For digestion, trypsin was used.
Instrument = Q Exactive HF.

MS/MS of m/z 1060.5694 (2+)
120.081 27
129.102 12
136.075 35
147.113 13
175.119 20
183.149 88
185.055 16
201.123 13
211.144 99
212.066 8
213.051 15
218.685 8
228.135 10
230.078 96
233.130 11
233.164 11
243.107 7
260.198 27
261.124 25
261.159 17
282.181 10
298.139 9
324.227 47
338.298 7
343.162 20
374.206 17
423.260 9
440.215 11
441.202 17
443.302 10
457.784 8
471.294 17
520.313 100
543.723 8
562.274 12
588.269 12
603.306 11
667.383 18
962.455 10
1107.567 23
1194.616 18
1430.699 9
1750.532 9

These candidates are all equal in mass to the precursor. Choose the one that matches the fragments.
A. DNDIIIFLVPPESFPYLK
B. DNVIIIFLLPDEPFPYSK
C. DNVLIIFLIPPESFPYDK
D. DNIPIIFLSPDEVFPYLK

DNIPIIFLSPDEVFPYLK, listed as D. b and y ions matched in the spectrum: 6 for A, 2 for B, 2 for C and 10 for D.

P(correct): 0.99
Annotated peaks:
- 120.081: imm F
- 129.102: y1-H2O
- 136.075: imm Y
- 147.113: y1
- 183.149: internal IP-CO
- 201.123: internal LS
- 211.144: internal IP
- 212.066: b2-H2O
- 213.051: b2-NH3
- 228.135: internal NI
- 230.078: b2
- 233.130: internal PY-CO
- 233.164: internal IF-CO
- 260.198: y2
- 261.124: internal PY
- 261.159: internal IF
- 324.227: internal IPI
- 343.162: b3
- 374.206: internal PYL
- 423.260: y3
- 440.215: b4
- 441.202: internal PDEV
- 471.294: internal PIIF
- 520.313: y4
- 588.269: internal PDEVF
- 667.383: y5
- 1107.567: y9
- 1194.616: y10